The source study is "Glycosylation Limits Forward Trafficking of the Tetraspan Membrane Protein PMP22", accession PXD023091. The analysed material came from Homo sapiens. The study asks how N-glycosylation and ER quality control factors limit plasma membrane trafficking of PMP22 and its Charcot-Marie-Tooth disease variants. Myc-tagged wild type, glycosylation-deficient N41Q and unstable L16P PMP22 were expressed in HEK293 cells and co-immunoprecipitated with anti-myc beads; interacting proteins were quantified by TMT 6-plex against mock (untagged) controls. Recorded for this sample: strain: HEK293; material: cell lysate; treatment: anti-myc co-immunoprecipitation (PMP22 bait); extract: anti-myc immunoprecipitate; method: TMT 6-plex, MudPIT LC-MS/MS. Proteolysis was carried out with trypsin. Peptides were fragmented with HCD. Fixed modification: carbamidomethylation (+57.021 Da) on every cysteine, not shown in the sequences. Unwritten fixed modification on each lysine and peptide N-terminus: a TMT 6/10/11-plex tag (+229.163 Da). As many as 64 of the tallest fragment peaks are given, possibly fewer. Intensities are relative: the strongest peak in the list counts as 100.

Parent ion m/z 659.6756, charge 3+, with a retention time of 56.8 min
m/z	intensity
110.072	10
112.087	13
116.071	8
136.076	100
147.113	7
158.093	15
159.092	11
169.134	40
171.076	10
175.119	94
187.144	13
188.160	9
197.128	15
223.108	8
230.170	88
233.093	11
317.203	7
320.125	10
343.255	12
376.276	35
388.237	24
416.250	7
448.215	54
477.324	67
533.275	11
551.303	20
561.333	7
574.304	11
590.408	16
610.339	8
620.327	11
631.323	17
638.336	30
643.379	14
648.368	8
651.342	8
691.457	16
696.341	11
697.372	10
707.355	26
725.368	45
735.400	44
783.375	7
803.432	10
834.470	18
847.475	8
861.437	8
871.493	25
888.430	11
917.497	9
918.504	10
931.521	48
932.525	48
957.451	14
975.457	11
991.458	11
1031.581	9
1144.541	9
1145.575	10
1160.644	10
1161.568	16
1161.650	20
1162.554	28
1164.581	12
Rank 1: SAYSSYSAPVSSSLSVR
Certainty: 99%
Modified residues: only the fixed ones | Intensity explained: 57% | Cleavages seen: 13 of 16 | Organism: Homo sapiens | Observed mass: 1976.005 Da | Residues the ladder does not order: S13-V16
Interpreted peaks: 175.119 = y1 +R; 561.333 = y5; 648.368 = y6 +S; 735.400 = y7 +S; 834.470 = y8 +V; 931.521 = y9 +P; 317.203 = b1 +S; 388.237 = b2 +A; 551.303 = b3 +Y; 638.336 = b4 +S; 725.368 = b5 +S; 888.430 = b6 +Y; 975.457 = b7 +S; 158.093 = y1-NH3; 620.327 = b4-H2O; 707.355 = b5-H2O; 957.451 = b7-H2O; 610.339 = a4; 697.372 = a5; 169.134 = PV-CO internal; 197.128 = PV internal; 112.087 = immonium R-NH3; 136.076 = immonium Y; 230.170 = intact tag; 932.525 = y9 iso1